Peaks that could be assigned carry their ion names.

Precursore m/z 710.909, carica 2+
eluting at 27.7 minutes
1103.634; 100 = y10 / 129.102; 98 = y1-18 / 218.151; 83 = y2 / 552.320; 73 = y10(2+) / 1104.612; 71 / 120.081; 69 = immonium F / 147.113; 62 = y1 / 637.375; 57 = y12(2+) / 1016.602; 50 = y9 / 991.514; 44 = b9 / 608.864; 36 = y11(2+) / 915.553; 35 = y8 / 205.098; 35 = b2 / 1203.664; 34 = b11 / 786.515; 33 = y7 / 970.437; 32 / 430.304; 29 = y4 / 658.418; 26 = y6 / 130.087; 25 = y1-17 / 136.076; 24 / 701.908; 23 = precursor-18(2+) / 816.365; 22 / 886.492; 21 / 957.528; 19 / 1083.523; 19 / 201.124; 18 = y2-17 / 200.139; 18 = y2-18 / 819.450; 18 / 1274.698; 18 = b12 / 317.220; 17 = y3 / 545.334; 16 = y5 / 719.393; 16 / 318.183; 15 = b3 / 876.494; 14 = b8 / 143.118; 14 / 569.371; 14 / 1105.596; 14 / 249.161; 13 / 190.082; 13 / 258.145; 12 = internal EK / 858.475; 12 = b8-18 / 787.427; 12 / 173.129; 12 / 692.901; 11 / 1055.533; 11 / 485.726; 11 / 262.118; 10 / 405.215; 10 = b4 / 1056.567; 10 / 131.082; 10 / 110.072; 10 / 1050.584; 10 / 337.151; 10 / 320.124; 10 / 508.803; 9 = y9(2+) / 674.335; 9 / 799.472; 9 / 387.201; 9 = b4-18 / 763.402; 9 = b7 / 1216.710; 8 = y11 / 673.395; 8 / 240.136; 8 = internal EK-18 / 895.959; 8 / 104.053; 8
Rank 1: FGISTEKLDLVAK (very strong, 99%)
Chemical formula: C65H109N15O20
Backbone bonds with an ion: 12 of 12
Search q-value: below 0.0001
Protein match: Mevalonate kinase (mvk, Q6LXL5)
Residues: 255-267
Taxon: Methanococcus maripaludis
Precursor neutral mass: 1419.803 Da
Order taken from the database: none

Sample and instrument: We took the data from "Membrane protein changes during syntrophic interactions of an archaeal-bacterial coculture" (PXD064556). The study's record names Nitratidesulfovibrio vulgaris str. Hildenborough and Methanococcus maripaludis S2. The sample: treatment: monoculture; material: whole cells; medium: CCMA medium, anaerobic, 37 °C; time: stationary phase. Cleaved with trypsin. The measurements used Orbitrap Exploris 480 as the mass spectrometer and HCD for fragmentation.